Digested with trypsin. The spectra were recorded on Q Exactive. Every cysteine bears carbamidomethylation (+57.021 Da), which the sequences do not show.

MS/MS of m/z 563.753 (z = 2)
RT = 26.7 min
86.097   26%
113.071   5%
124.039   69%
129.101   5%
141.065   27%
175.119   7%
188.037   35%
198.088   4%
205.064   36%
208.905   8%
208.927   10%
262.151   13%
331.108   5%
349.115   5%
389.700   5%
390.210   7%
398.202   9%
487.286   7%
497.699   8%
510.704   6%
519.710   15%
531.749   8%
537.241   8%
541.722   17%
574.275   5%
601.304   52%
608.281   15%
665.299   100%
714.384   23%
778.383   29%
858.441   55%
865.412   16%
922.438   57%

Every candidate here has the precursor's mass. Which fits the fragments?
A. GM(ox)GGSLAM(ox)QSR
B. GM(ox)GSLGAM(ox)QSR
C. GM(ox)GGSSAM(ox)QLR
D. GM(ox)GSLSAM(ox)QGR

B; GM(ox)GSLGAM(ox)QSR.

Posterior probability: 99%
Assignments: immonium L/I 86.10; b(2)-CH4SO 141.07; y(1) 175.12; b(3)-CH4SO 198.09; b(2) 205.06; y(2) 262.15; b(4)-H2O 331.11; b(4) 349.12; y(7)++ 389.70; y(3) 390.21; b(5)-CH4SO 398.20; prec-CH4SO++ 531.75; y(4) 537.24; y(6)-CH4SO 601.30; y(5) 608.28; y(6) 665.30; y(7)-CH4SO 714.38; y(7) 778.38; y(9)-CH4SO 858.44; y(8) 865.41; y(9) 922.44